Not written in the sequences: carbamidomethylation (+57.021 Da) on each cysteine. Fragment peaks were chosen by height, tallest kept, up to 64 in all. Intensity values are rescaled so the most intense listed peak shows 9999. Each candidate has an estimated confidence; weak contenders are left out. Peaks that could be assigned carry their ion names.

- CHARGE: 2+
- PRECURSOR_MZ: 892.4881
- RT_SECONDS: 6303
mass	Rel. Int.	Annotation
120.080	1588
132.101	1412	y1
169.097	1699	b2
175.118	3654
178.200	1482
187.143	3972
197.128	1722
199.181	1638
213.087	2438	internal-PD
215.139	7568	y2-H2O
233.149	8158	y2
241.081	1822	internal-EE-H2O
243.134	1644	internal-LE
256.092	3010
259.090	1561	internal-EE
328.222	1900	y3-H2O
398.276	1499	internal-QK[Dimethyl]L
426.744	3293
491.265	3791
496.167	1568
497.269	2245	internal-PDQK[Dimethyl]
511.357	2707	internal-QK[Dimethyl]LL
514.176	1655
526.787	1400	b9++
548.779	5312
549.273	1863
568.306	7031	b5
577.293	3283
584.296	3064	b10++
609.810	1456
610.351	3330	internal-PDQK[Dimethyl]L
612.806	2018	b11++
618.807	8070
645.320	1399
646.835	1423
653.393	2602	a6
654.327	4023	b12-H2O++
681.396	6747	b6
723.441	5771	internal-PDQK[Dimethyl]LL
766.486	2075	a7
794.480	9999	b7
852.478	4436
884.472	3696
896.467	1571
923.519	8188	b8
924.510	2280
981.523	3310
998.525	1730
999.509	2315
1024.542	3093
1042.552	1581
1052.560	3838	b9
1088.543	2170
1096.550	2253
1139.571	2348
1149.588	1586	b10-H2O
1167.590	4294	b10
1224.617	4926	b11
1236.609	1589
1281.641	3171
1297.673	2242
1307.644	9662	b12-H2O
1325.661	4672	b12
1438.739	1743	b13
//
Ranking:
#1 APDQK[Dimethyl]LLEEDGTIITL | 85%
Calculated mass: 1782.9615 Da
Mass error: +0.1 ppm
Matched intensity: 58%
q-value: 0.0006
From protein: Partitioning defective 6 homolog beta (Pard6b, Q9JK83)
Taxon: Mus musculus
Order not shown by the fragments: A1-P2, D3-K5

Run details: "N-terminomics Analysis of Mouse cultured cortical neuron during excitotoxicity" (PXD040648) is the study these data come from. Material from Mus musculus was analysed. Recorded for this sample: strain: C57BL/6; material: primary cortical neurons (embryonic, 7 days in vitro); medium: neurobasal medium with B27; extract: N-terminal peptide enrichment (TAILS); fraction: fraction 1. Digestion enzyme: trypsin. The fragmentation method was HCD, and the measurements were made on LTQ Orbitrap.